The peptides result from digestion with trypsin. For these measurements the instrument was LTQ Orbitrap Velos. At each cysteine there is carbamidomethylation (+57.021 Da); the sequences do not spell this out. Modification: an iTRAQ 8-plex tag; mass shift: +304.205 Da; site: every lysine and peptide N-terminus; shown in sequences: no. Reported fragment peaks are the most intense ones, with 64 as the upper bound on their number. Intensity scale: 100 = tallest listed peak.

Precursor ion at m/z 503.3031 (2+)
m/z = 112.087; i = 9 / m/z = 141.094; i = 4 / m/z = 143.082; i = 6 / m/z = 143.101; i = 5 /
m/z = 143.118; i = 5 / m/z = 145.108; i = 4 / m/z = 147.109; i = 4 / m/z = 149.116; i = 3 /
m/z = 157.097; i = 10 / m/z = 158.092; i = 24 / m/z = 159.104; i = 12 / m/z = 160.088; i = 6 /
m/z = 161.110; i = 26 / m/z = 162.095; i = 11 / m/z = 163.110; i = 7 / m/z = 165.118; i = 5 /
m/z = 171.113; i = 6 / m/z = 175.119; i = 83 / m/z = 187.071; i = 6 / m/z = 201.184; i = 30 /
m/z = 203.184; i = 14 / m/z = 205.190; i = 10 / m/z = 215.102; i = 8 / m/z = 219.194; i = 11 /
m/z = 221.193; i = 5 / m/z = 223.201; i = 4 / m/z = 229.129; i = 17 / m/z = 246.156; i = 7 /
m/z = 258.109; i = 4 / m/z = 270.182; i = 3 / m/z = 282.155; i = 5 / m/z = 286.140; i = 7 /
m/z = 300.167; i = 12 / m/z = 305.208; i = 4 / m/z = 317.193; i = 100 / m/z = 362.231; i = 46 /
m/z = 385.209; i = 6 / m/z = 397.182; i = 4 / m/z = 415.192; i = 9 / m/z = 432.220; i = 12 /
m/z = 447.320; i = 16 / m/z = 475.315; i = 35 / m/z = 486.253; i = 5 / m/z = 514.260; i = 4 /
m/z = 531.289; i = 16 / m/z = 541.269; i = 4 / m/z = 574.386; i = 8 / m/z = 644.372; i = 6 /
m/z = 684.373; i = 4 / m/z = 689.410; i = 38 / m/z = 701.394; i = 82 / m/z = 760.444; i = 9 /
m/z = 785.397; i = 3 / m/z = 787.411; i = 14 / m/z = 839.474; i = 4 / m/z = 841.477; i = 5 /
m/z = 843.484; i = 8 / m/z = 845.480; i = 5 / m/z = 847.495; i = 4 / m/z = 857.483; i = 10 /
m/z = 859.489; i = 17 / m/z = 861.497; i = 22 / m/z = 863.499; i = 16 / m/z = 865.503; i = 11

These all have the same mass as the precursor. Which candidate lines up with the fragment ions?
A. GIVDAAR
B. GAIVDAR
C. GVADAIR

Choose A, GIVDAAR. Matched b and y ions stand at 11 for A, 5 for B and 3 for C.

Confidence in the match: secure
What each peak is:
112.087: R-NH3 immonium
143.082: internal AA
158.092: y_1-NH3
175.119: y_1
187.071: internal DA
215.102: internal VD
229.129: y_2-NH3
246.156: y_2
258.109: internal DAA
286.140: internal VDA
300.167: y_3-NH3
317.193: y_3
362.231: b_1
415.192: y_4-NH3
432.220: y_4
447.320: a_2
475.315: b_2
514.260: y_5-NH3
531.289: y_5
574.386: b_3
644.372: y_6
689.410: b_4
760.444: b_5